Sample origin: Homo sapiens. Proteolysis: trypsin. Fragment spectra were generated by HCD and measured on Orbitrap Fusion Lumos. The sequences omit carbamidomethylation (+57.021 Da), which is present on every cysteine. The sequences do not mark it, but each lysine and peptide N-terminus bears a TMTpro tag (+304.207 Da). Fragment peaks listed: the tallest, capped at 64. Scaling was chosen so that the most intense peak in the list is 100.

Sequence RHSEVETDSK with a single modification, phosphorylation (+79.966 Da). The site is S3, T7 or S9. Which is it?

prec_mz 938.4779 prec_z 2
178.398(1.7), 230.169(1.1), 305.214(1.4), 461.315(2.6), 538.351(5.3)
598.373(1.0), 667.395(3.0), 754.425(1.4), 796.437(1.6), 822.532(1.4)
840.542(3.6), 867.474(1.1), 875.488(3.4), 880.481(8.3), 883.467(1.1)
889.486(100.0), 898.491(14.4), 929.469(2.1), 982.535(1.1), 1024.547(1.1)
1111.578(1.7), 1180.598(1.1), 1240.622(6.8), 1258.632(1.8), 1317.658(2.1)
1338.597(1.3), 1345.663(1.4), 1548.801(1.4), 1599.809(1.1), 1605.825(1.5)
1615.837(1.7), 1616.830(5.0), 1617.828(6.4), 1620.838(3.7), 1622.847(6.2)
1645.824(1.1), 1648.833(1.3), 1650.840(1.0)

y4 at 754.425, y6 at 982.535 and y7 at 1111.578 can be matched with the modification on S3, but not with it on T7. y2 at 538.351, y4 at 754.425 and y7 at 1111.578: consistent with S3, not with S9. Modification site S3, peptide RHS(ph)EVETDSK.

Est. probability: 99%
Peak labels:
538.351  y2 +SK
754.425  y4 +TD
883.467  y5 +E
982.535  y6 +V
1111.578  y7 +E
461.315  b1 +R
598.373  b2 +H
1338.597  b8
1180.598  y8-H3PO4
1317.658  y9-H3PO4
667.395  b3-H3PO4
796.437  b4-H3PO4
1024.547  b6-H3PO4
1240.622  b8-H3PO4
889.486  precursor-H3PO4++
929.469  precursor-H2O++
305.214  whole tag